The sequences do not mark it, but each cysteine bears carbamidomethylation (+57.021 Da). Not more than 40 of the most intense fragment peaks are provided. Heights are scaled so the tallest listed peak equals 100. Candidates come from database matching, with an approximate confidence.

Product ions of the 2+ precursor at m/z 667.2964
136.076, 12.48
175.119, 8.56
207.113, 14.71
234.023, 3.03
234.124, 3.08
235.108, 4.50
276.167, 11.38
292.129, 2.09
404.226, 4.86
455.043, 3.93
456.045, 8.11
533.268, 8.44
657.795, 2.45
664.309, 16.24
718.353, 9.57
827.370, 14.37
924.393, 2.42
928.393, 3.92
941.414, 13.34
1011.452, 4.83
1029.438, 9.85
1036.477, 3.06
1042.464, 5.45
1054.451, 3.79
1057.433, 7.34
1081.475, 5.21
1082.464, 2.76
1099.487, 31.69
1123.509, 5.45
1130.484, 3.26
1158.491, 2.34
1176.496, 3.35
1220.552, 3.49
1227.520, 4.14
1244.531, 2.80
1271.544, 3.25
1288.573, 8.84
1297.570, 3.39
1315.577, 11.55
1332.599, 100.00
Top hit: AYGTNYMETQR
Estimated confidence: confident
Could also be: n/a
Mods: none; Monoisotopic mass: 1332.5769 Da; Precursor error: +1.0 ppm; Intensity explained: 40%; Backbone bonds with an ion: 8 of 10; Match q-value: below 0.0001; Protein: CFA20 domain-containing protein (g.34570, A0A1B6FGM5); Position in protein: 143-153; Observed mass: 1332.578 Da
Annotation:
mz,ion
136.076,immonium Y
175.119,y1
207.113,a2
235.108,b2
292.129,b3
404.226,y3
533.268,y4
664.309,y5
827.370,y6
924.393,y7-NH3
941.414,y7
1042.464,y8
1081.475,y9-H2O
1082.464,y9-NH3
1099.487,y9
1244.531,y10-H2O

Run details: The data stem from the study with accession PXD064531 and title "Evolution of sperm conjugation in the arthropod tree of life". Sample details: organism: Cuerna striata; material: spermatostyles (pooled from several males); extract: SDS-PAGE gel slice, in-gel tryptic digest; fraction: gel slice 2. Peptides were produced with trypsin as the protease. These spectra were measured on Orbitrap Fusion Lumos.